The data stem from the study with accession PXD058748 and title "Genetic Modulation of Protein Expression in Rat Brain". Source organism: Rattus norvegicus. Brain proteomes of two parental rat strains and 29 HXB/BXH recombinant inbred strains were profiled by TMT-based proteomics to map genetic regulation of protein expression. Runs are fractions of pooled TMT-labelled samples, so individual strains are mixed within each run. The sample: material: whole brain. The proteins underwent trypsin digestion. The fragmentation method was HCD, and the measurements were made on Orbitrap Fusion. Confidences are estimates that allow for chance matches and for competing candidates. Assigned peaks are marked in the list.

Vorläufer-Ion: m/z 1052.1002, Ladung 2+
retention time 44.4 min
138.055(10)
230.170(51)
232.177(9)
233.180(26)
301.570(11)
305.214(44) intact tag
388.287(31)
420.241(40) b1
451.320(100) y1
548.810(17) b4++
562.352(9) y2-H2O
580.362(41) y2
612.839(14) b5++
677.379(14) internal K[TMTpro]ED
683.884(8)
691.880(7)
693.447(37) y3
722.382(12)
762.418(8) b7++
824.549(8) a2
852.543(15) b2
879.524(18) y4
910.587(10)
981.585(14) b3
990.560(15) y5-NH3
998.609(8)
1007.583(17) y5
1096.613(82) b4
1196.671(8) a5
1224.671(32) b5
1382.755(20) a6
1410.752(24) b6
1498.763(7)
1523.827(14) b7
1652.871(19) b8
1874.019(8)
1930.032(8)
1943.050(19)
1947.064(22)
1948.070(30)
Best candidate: [TMTpro]-DK[TMTpro]EDQWLEK[TMTpro] (99%)
Precursor error: +1.4 ppm
Explained intensity: 69%
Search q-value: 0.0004
Protein's organism: Rattus norvegicus
Neutral mass: 2102.186 Da
Order not fixed by the main ion series: none